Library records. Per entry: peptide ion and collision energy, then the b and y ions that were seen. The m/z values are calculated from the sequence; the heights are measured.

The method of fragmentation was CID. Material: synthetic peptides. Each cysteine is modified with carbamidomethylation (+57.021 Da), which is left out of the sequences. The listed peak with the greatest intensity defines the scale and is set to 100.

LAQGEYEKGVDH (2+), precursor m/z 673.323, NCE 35
271.104	17	y2+
313.187	15	b3+
370.172	8	y3+
424.201	4	y7++
427.194	23	y4+
460.230	3	b8++
488.722	6	y8++
488.740	4	b9++
499.251	8	b5+
517.233	10	y9++
538.275	3	b10++
555.289	46	y5+
581.262	100	y10++
595.788	4	b11++
616.781	73	y11++
662.314	3	b6+
684.331	14	y6+
791.357	11	b7+
847.394	48	y7+
919.452	8	b8+
976.437	14	y8+
1033.458	59	y9+
1075.542	44	b10+
1161.517	6	y10+
1190.569	66	b11+
1232.554	1	y11+

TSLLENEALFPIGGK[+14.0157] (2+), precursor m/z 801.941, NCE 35
275.171	7	y3+
302.171	2	b3+
388.255	2	y4+
415.255	3	b4+
485.308	100	y5+
530.295	3	y10++
544.298	5	b5+
632.377	84	y6+
651.359	5	y12++
658.341	4	b6+
707.901	10	y13++
745.461	31	y7+
751.417	1	y14++
787.383	11	b7+
816.498	29	y8+
858.420	8	b8+
945.540	12	y9+
971.504	27	b9+
1059.583	24	y10+
1118.573	39	b10+
1188.626	20	y11+
1215.626	1	b11+
1301.710	6	y12+
1328.710	6	b12+
1385.731	1	b13+
1414.794	1	y13+
1442.753	1	b14+

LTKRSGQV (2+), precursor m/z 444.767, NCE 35
215.139	24	b2+
246.145	3	y2+
273.653	4	y5++
303.166	4	y3+
322.198	1	b6++
337.701	41	y6++
343.234	3	b3+
386.227	40	b7++
388.225	100	y7++
390.198	5	y4+
499.335	16	b4+
546.299	29	y5+
586.367	5	b5+
643.389	11	b6+
674.394	65	y6+
771.447	9	b7+
775.442	13	y7+

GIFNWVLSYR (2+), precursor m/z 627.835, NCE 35
318.181	7	b3+
338.182	26	y2+
425.214	100	y3+
432.224	9	b4+
469.248	2	y7++
538.298	77	y4+
542.782	83	y8++
599.324	29	y9++
618.303	71	b5+
637.367	73	y5+
717.372	29	b6+
823.446	34	y6+
830.456	49	b7+
917.488	17	b8+
937.489	33	y7+
1080.551	10	b9+
1084.557	22	y8+

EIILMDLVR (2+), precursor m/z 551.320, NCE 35
175.119	9	y1+
243.134	16	b2+
274.187	19	y2+
356.218	15	b3+
373.715	6	y6++
387.271	16	y3+
430.257	30	y7++
469.302	12	b4+
502.298	92	y4+
600.343	9	b5+
633.339	100	y5+
715.370	2	b6+
746.423	70	y6+
828.454	4	b7+
859.507	42	y7+
927.522	6	b8+

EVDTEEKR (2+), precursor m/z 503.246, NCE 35
175.119	19	y1+
229.118	7	b2+
281.153	5	y4++
303.214	81	y2+
331.677	61	y5++
344.145	9	b3+
389.190	77	y6++
416.190	5	b7++
432.257	54	y3+
438.725	61	y7++
445.193	2	b4+
561.299	19	y4+
574.235	19	b5+
662.347	51	y5+
703.278	25	b6+
777.374	100	y6+
831.373	7	b7+
876.442	11	y7+

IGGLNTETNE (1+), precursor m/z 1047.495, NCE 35
363.151	2	y3+
455.261	10	b5+
492.194	2	y4+
556.309	9	b6+
593.241	7	y5+
685.352	28	b7+
707.284	21	y6+
786.399	19	b8+
820.368	7	y7+
877.390	21	y8+
900.442	100	b9+
934.411	4	y9+

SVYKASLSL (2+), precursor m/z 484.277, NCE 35
187.108	25	b2+
219.134	10	y2+
332.218	3	y3+
350.171	4	b3+
391.226	4	y7++
419.250	9	y4+
440.761	1	y8++
490.287	2	y5+
549.303	3	b5+
618.382	8	y6+
636.335	4	b6+
749.419	16	b7+
781.445	100	y7+
836.451	15	b8+

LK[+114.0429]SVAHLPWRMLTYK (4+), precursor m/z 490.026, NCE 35
147.113	1	y1+
250.813	1	b6+++
262.658	1	y4++
271.155	3	y6+++
310.176	2	y2+
333.181	1	y7+++
356.229	2	b2+
365.532	5	y8+++
375.716	33	b6++
403.227	4	y9+++
411.224	2	y3+
432.259	18	b7++
443.261	1	b3+
448.913	15	y10+++
472.592	8	y11+++
480.785	11	b8++
499.268	2	y7++
505.615	2	y12+++
516.294	1	b12+++
524.308	1	y4+
534.626	25	y13+++
542.330	2	b4+
547.794	100	y8++
549.977	4	b13+++
604.336	21	y9++
613.367	11	b5+
615.338	34	y14+++
655.348	1	y5+
672.866	6	y10++
708.384	7	y11++
750.426	6	b6+
757.919	1	y12++
773.937	1	b12++
801.435	4	y13++
824.461	5	b13++

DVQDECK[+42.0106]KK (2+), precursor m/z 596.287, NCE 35
215.103	10	b2+
275.208	4	y2+
343.161	5	b3+
367.697	2	y5++
425.210	3	y6++
445.313	7	y3+
458.188	14	b4+
459.187	4	b7++
489.240	38	y7++
538.774	100	y8++
587.231	100	b5+
605.344	17	y4+
734.387	52	y5+
747.261	6	b6+
849.413	56	y6+
917.367	9	b7+
977.472	22	y7+
1045.462	7	b8+

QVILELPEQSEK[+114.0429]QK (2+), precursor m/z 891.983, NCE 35
341.218	4	b3+
454.302	2	b4+
517.309	4	y3+
544.273	3	y8++
583.345	10	b5+
600.815	4	y9++
646.352	3	y4+
665.336	2	y10++
696.429	12	b6+
721.878	3	y11++
733.384	7	y5+
778.420	5	y12++
827.954	1	y13++
861.442	4	y6+
990.485	2	y7+
1050.583	1	b9+
1087.538	100	y8+
1200.622	25	y9+
1329.664	10	y10+
1442.749	6	y11+
1555.833	2	y12+

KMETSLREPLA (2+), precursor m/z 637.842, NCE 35
203.139	4	y2+
260.143	8	b2+
300.192	12	y3+
389.185	8	b3+
423.729	1	b7++
429.234	3	y4+
443.753	1	y8++
488.250	5	b8++
490.233	5	b4+
508.275	1	y9++
536.776	19	b9++
573.795	6	y10++
577.265	4	b5+
585.336	28	y5+
593.318	100	b10++
690.349	7	b6+
698.420	20	y6+
785.452	35	y7+
846.450	13	b7+
886.499	61	y8+
975.493	34	b8+
1015.542	87	y9+
1072.546	4	b9+
1146.582	88	y10+